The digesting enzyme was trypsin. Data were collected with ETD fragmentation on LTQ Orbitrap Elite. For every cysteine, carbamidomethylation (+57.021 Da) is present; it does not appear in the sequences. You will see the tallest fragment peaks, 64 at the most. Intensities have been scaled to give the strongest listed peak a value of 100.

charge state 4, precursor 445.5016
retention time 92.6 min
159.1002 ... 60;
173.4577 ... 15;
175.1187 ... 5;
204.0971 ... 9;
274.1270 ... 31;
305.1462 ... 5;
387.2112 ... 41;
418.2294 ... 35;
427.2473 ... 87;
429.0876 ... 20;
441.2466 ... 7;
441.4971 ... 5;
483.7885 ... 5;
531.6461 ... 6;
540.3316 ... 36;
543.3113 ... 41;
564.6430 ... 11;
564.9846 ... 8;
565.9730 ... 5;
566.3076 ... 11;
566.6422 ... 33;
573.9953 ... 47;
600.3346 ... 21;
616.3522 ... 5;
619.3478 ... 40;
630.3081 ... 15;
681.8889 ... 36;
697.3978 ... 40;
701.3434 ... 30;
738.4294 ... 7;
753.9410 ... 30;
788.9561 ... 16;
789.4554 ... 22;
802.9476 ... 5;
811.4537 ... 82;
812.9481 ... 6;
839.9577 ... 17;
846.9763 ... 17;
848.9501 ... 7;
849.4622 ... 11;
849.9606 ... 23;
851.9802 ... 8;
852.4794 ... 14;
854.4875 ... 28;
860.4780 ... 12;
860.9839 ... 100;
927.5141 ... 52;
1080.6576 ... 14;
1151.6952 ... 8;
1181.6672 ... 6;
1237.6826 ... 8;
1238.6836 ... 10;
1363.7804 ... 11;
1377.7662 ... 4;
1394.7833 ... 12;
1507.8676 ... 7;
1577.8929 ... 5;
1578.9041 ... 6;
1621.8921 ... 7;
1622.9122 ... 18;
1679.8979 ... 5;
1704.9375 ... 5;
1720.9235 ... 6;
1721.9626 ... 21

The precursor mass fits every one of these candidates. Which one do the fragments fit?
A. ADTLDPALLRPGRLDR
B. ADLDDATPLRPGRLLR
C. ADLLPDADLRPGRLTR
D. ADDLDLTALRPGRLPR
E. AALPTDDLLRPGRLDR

Option: A; peptide: ADTLDPALLRPGRLDR.

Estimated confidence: confident
Ion assignments: y1 +R at 175.1187, y5 at 616.3522, z1 +R at 159.1002, z2 +D at 274.1270, z3 +L at 387.2112, z4 +R at 543.3113, z5 +G at 600.3346, z7 2+ +RP at 427.2473, z8 2+ +L at 483.7885, z9 2+ +L at 540.3316, z12 2+ +DPA at 681.8889, z13 2+ +L at 738.4294, z14 2+ +T at 788.9561, z15 3+ +D at 564.6430, c2 +AD at 204.0971, c3 +T at 305.1462, c4 +L at 418.2294, c6 +DP at 630.3081, c7 +A at 701.3434, c9 +LL at 927.5141, c12 +RPG at 1237.6826, c12 2+ at 619.3478, c14 2+ +RL at 753.9410, c15 +D at 1621.8921, c15 2+ at 811.4537, z9+H at 1080.6576, z10+H at 1151.6952, z12+H at 1363.7804, z14 2+ 13C at 789.4554, c12 13C at 1238.6836